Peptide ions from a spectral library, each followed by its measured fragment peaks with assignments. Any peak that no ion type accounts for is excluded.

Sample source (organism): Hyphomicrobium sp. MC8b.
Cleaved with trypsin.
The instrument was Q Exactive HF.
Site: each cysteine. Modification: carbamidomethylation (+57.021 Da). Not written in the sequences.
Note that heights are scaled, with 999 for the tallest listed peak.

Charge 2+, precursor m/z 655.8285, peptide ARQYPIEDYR
101.071: I = 17 Q immonium
112.087: I = 20 R-NH3 immonium
136.076: I = 154 Y immonium
158.092: I = 58 y1-NH3
175.119: I = 224 y1
183.148: I = 52 internal PI-CO
211.119: I = 147 b2-NH3
211.142: I = 19 internal PI
228.146: I = 98 b2
320.170: I = 12 y2-H2O
321.155: I = 79 y2-NH3
338.182: I = 999 y2
339.181: I = 188 b3-NH3
356.202: I = 23 b3
453.208: I = 48 y3
455.213: I = 55 internal PIED
491.272: I = 41 a4
502.236: I = 13 b4-NH3
519.265: I = 67 b4
618.273: I = 13 internal PIEDY
792.390: I = 124 y6
830.451: I = 41 a7
858.448: I = 73 b7
955.449: I = 47 y7
973.472: I = 511 b8
1083.515: I = 24 y8
Match confidence: 0.99